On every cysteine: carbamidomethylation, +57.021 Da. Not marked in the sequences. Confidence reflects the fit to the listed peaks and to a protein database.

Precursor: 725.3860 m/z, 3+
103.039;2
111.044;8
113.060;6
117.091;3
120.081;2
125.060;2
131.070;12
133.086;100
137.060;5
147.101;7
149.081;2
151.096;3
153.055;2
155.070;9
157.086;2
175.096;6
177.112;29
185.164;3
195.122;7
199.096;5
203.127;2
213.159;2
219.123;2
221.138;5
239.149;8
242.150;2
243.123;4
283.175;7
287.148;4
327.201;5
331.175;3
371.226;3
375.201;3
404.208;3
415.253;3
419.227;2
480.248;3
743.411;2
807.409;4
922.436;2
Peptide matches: {"VLSVVGILQDEVDPMVSVM(+15.99)K": "55%"}
What each peak is:
| m/z | ion |
|---|---|
| 807.409 | y7+ |
| 185.164 | a2+ |
| 404.208 | y7++ |
| 480.248 | y4+ |
| 213.159 | b2+ |
| 743.411 | y7-CH4SO+ |
| 922.436 | y8+ |

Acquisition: The biological material was derived from Arabidopsis thaliana. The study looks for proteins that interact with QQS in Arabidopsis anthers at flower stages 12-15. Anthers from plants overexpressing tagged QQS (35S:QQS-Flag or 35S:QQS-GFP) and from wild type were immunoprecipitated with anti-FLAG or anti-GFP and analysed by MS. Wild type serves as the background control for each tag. Sample details: material: anthers; time: flower stage 12-15; genotype: wild type; extract: anti-FLAG immunoprecipitation. Protein cleavage by trypsin. The peptide ions were fragmented by HCD; the mass spectrometer was LTQ.